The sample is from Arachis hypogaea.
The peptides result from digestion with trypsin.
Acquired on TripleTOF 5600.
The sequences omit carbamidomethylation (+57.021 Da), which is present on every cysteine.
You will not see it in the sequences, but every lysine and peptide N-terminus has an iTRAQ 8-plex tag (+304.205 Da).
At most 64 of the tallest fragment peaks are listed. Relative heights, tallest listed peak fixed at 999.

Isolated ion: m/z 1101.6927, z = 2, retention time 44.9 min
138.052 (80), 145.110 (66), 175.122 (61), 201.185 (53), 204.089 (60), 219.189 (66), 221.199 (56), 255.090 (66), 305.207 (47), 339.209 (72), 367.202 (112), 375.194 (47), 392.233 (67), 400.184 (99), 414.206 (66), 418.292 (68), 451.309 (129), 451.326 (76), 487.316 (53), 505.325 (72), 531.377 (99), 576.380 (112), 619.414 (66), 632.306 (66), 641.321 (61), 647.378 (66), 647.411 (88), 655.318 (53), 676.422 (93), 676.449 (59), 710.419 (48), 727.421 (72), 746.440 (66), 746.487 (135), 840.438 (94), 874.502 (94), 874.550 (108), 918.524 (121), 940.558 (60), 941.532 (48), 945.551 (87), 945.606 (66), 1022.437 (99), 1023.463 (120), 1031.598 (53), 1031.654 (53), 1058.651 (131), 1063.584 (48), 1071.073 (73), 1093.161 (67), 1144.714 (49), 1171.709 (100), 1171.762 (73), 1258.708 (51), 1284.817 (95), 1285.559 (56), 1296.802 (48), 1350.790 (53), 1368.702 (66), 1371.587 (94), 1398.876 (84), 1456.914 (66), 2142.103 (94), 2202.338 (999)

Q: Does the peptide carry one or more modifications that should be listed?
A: No reportable modification.

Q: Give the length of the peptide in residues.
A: Peptide length = 16 residues.

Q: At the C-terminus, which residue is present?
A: Lysine, K.

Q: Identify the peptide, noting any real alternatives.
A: SLAAVQALLLNQGPAK - confident

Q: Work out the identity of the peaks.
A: y1+ (451.326), b2-H2O+ (487.316), b2+ (505.325), y3+ (619.414), b4+ (647.411), y4+ (676.422), y6+ (918.524), b7+ (945.551), y7+ (1031.598), b8+ (1058.651), parent-NH3++ (1093.161), y8+ (1144.714), b10+ (1284.817), b11+ (1398.876), parent+ (2202.338)

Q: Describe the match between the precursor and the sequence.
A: The calculated m/z equals 1101.6751; accordingly, the error equals +15.9 ppm.

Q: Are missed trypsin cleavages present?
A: No, none.

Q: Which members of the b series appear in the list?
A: b2, b4, b7, b8, b10 and b11.

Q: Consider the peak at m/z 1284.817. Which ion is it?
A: m/z 1284.817 is labelled b10+, which refers to the first 10 residues (SLAAVQALLL), charge 1+.